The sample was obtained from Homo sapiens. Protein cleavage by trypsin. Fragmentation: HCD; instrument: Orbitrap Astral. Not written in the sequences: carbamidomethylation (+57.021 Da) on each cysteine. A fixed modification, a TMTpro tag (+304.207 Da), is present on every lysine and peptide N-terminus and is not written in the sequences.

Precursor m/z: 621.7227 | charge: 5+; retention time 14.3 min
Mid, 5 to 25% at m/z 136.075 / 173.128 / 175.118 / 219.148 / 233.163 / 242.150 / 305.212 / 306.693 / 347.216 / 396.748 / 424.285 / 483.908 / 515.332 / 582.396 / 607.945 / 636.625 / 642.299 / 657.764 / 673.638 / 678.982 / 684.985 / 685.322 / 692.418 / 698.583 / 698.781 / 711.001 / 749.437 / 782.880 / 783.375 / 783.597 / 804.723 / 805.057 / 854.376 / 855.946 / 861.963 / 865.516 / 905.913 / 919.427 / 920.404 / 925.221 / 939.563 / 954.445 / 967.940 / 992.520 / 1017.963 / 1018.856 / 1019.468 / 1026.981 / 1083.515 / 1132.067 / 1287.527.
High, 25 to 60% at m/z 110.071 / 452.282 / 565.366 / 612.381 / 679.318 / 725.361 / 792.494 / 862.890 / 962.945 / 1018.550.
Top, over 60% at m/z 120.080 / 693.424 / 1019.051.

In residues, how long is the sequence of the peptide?
It has 23 residues.

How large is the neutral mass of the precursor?
With 1.00728 as the proton mass, (m/z − 1.00728) × 5 = 3103.577 Da.

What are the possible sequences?
FIQVFLQSICDGERDENHPNLIR (confidence 99%)

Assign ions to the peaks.
y1 +R	175.118
y4 +NLI	515.332
y5 +P	612.381
y5++	306.693
y6 +H	749.437
y8 +EN	992.520
y12++	725.361
y12+++	483.908
y13++ +D	782.880
y14++ +C	862.890
y15++ +I	919.427
y16++ +S	962.945
y16+++	642.299
y17++ +Q	1026.981
y17+++	684.985
y18++ +L	1083.515
y20+++ +VF	804.723
b1 +F	452.282
b2 +I	565.366
b3 +Q	693.424
b4 +V	792.494
b5 +F	939.563
y14-NH3++	854.376
y16-NH3++	954.445
y17-H2O++	1017.963
a1	424.285
internal IQ	242.150
imm(H)	110.071
imm(F)	120.080
whole tag	305.212
y17+++ iso1	685.322
y13++ iso1	783.375
y20+++ iso1	805.057

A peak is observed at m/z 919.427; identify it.
The peak at m/z 919.427 belongs to y15++, i.e. the last 15 residues (ICDGERDENHPNLIR), charge 2+.

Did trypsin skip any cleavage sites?
1, C-terminal to R14.

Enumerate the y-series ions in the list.
y1, y4, y5, y6, y8, y12, y13, y14, y15, y16, y17, y18 and y20.